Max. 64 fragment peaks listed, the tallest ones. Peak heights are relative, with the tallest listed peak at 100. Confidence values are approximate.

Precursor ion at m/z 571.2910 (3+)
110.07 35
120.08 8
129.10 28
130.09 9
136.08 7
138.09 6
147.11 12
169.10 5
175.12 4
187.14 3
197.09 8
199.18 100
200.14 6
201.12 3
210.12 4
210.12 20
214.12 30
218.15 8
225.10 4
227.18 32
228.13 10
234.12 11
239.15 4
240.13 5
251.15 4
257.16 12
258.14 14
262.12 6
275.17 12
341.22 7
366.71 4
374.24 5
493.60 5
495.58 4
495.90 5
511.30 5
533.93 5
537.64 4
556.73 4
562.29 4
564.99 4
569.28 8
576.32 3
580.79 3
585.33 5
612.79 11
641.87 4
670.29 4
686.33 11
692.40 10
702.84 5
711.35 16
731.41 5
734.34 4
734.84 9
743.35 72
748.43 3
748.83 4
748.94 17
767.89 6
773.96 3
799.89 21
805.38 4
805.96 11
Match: LLNFSHDM(ox)INHVQK - very high, 99%
Mods: oxidation on M8
Molecular formula: C75H118N22O22S
Theoretical neutral mass: 1710.8512 Da
Cleavages seen: 9 of 13
Protein's organism: Bacillus subtilis
Residues the ladder does not order: H6-N10
Explained peaks: 110.07 is imm H | 120.08 is imm F | 129.10 is y1-H2O | 130.09 is y1-NH3 | 138.09 is y2(2+) | 147.11 is y1 | 199.18 is a2 | 200.14 is int. LN-CO | 225.10 is int. SH | 227.18 is b2 | 228.13 is int. LN | 234.12 is int. NF-CO | 257.16 is y2-H2O | 258.14 is y2-NH3 | 262.12 is int. NF | 275.17 is y2 | 341.22 is b3 | 374.24 is y3 | 495.90 is y12(3+) | 511.30 is y4 | 569.28 is y9(2+) | 580.79 is y10-CH4SO(2+) | 612.79 is y10(2+) | 686.33 is y11(2+) | 711.35 is y12-CH4SO(2+) | 734.34 is y12-H2O(2+) | 734.84 is y12-NH3(2+) | 743.35 is y12(2+) | 767.89 is y13-CH4SO(2+) | 799.89 is y13(2+)

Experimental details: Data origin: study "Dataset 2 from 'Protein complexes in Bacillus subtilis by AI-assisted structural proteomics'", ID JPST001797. The sample was taken from Bacillus subtilis subsp. subtilis str. 168. Sample details: strain: 168; material: cell debris (insoluble fraction); treatment: in-cell crosslinking with DSSO; fraction: SCX 14. The digesting enzyme was trypsin. The instrument used was Q Exactive HF.